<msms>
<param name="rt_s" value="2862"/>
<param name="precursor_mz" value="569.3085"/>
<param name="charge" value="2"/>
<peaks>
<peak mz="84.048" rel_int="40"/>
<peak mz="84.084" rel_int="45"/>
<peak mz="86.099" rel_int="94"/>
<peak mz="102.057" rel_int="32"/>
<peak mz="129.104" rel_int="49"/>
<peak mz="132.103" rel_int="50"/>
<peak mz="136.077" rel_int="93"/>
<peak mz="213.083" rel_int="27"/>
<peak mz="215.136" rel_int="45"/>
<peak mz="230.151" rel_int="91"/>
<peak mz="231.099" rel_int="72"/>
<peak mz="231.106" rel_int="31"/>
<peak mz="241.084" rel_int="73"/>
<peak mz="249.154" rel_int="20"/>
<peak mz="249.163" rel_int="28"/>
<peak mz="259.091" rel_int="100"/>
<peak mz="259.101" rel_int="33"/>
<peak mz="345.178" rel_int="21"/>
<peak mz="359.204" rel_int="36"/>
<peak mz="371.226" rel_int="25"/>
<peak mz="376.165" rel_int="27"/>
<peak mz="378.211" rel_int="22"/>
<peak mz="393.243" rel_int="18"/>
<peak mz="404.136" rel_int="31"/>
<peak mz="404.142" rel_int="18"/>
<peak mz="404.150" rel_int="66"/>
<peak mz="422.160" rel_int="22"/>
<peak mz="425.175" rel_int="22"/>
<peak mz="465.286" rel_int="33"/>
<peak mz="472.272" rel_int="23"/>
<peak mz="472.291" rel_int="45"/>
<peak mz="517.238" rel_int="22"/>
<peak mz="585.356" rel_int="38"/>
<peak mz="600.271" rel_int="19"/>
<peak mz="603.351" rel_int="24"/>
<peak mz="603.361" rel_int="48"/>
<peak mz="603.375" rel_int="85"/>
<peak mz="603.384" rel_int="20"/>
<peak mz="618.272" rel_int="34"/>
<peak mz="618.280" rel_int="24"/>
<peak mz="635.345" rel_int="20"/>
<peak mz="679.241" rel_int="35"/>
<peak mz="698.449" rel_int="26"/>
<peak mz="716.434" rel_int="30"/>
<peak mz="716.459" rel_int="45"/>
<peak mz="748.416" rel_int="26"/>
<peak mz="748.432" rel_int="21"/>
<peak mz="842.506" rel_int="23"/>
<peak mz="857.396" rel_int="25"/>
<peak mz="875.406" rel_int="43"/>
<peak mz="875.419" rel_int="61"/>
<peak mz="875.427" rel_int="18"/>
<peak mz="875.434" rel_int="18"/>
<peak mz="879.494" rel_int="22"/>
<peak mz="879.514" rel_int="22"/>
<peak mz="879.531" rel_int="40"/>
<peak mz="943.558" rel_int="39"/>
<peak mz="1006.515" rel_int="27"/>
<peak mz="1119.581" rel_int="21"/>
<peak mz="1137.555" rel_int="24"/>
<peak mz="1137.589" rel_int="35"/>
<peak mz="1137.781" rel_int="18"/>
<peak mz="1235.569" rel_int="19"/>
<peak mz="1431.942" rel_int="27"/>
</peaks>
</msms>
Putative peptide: EEYLTKELL [99%]
Modified residues: none | Precursor mass error: +5.2 ppm | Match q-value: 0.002 | Order not fixed by the main ion series: T5-L8
Marked peaks: y(1) 132.103; y(5) 603.375; y(6) 716.459; y(7) 879.514; b(2) 259.091; b(3) 422.160; b(8) 1006.515; y(5)-H2O 585.356; y(6)-H2O 698.449; b(2)-H2O 241.084; b(3)-H2O 404.142; b(4)-H2O 517.238; b(5)-H2O 618.280; b(7)-H2O 875.419; a(1) 102.057; a(2) 231.099; immonium L/I 86.099; immonium Y 136.077

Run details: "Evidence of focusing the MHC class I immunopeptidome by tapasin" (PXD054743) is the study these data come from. The biological source of the sample is Homo sapiens. Conditions of this sample: strain: LCL 721.220; material: B-lymphoblast cell line; genotype: HLA-B*44:05 with tapasin; extract: MHC class I immunoaffinity purified peptides, acid eluted; fraction: 1. The experiment did not involve protease digestion of the sample. For these measurements the instrument was TripleTOF 5600.